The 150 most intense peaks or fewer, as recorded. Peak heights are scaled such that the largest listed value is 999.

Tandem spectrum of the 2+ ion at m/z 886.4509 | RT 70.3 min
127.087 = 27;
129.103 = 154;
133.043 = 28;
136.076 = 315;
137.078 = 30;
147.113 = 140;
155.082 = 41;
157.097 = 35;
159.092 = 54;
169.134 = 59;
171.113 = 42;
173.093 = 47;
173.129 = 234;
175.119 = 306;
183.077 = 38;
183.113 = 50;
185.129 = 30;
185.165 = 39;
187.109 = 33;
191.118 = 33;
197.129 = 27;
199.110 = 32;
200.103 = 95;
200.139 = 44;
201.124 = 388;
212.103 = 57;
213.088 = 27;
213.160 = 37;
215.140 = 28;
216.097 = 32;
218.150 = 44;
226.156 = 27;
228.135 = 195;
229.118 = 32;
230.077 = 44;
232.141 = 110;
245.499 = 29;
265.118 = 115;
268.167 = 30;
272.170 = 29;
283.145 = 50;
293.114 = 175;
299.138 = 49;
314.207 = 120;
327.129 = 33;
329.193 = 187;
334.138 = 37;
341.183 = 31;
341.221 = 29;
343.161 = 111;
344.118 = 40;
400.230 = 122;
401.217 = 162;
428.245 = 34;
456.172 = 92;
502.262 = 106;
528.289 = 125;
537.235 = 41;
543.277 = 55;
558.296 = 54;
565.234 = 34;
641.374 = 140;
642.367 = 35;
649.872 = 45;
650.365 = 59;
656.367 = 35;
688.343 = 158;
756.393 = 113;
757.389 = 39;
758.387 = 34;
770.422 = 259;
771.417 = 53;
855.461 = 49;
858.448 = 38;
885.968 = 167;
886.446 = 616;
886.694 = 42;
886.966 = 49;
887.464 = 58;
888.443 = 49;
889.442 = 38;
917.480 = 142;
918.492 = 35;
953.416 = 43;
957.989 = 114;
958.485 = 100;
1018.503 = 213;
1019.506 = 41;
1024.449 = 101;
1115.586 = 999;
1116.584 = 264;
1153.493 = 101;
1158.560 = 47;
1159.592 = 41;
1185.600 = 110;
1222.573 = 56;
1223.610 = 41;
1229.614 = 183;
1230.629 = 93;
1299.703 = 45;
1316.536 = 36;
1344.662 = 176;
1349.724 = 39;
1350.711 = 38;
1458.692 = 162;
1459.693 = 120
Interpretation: SLLNDNPTFELQAGPR
Est. probability: 99%
Other candidates: none found
Modifications: none
Formula: C77H122N22O26
Mass error: -1.6 ppm
Matched intensity: 48%
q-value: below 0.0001
From protein: Cobalt-zinc-cadmium resistance protein (MXAN_0985, Q1DDM7)
Taxon: Myxococcus xanthus
Measured neutral mass: 1770.887 Da
Order not fixed by the main ion series: S1-L2, P7-T8
Marked peaks: {"127.087": "internal-GP-CO", "155.082": "internal-GP", "171.113": "internal-PT-CO", "173.129": "a2", "175.119": "y1", "183.113": "b2-H2O", "199.110": "internal-PT", "200.103": "internal-QA", "200.139": "internal-LN-CO", "201.124": "b2", "212.103": "internal-NP", "228.135": "internal-LN", "230.077": "internal-ND", "272.170": "y2", "314.207": "b3", "327.129": "internal-DNP", "329.193": "y3", "343.161": "internal-LND", "344.118": "internal-NDN", "400.230": "y4", "428.245": "b4", "528.289": "y5", "543.277": "b5", "558.296": "y10²⁺", "641.374": "y6", "770.422": "y7", "917.480": "y8", "918.492": "y8 13C", "1115.586": "y10", "1116.584": "y10 13C", "1229.614": "y11", "1344.662": "y12", "1458.692": "y13", "1459.693": "y13 13C"}

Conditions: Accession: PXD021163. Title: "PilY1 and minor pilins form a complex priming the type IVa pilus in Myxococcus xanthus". The sample comes from Myxococcus xanthus DK 1622. Cleaved with trypsin. These spectra were measured on Q Exactive.